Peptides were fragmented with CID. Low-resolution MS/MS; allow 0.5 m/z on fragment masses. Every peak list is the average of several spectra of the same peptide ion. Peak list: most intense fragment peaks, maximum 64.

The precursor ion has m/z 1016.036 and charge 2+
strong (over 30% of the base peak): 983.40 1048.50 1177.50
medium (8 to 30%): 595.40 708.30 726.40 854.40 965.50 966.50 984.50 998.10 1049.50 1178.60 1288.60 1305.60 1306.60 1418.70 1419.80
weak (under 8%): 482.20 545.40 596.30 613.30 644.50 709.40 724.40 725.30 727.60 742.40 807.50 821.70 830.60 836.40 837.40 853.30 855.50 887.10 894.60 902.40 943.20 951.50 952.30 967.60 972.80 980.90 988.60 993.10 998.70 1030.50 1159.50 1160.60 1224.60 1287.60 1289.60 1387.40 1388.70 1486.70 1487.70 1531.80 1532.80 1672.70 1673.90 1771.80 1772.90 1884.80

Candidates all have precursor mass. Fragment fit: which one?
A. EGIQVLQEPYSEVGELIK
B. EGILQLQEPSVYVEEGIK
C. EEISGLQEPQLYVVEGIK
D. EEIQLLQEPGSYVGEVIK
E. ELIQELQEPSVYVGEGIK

Candidate D, EEIQLLQEPGSYVGEVIK.

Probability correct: 99%
What each peak is: 1048.50 [y10], 1177.50 [y11], 983.40 [b8], 1049.50 [y10 M+1], 1305.60 [y12], 965.50 [b8-H2O], 1288.60 [y12-NH3], 1418.70 [y13], 1178.60 [y11 M+1], 595.40 [b5-H2O], 726.40 [b6], 984.50 [b8 M+1], 854.40 [b7], 1306.60 [y12 M+1], 1419.80 [y13 M+1], 708.30 [b6-H2O], 1531.80 [y14], 545.40 [y5], 1486.70 [b13], 1289.60 [y12-NH3 M+1], 1159.50 [y11-H2O], 830.60 [y15++], 613.30 [b5], 887.10 [y16++], 807.50 [y7], 1771.80 [b16], 1287.60 [y12-H2O], 1532.80 [y14 M+1], 482.20 [b4-H2O], 836.40 [b7-H2O], 1672.70 [b15], 1487.70 [b13 M+1], 1224.60 [b11], 727.60 [b6 M+1], 1030.50 [y10-H2O]